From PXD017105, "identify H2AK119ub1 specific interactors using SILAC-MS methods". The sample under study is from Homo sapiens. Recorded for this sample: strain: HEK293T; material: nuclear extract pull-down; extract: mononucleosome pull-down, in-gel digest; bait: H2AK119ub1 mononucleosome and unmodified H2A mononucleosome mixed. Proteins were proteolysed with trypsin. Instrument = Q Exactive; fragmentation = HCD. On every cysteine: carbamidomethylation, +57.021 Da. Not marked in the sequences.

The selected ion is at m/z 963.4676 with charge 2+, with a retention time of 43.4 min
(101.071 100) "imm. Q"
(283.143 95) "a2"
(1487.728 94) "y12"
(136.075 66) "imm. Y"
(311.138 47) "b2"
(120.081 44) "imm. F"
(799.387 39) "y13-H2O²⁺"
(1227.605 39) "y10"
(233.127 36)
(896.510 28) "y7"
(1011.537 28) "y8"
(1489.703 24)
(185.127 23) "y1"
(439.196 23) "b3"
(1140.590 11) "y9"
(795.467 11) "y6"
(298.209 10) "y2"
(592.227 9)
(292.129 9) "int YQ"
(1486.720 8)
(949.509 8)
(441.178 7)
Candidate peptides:
#1 FYQPYSEDTQQQIIR[Label:13C(6)15N(4)] (99%)
Mass error: +0.6 ppm | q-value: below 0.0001 | Species: Homo sapiens | Residues the ladder does not order: F1-Y2, P4-Y5, Q10-I13